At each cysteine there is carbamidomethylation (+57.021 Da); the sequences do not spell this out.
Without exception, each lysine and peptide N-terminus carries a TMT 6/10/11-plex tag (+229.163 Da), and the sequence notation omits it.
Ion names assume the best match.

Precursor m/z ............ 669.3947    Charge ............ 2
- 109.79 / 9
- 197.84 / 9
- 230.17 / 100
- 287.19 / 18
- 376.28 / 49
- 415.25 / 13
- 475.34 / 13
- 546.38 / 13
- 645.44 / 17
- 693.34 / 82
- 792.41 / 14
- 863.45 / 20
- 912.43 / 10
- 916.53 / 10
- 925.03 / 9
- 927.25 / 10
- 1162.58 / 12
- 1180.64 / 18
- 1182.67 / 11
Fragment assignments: y1 +K at 376.28, y2 +V at 475.34, y3 +A at 546.38, y4 +V at 645.44, b1 +G at 287.19, b2 +Q at 415.25, b4 +YD at 693.34, b5 +V at 792.41, b6 +A at 863.45, whole tag at 230.17
Sequences that fit:
  GQYDVAVK, probability 99%
Modifications: only the fixed ones | Formula: C55[13C]8H102N12[15N]2O17 | Intensity explained: 78% | Bonds covered: 6 of 7 | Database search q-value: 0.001 | Order not shown by the fragments: Y3-D4

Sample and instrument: Taxon: Homo sapiens. Sample conditions: material: lysate mix of HEK293, K-562, HepG2 cells and placenta; method: kinobeads pull-down, TMT labelled. For digestion, trypsin was used.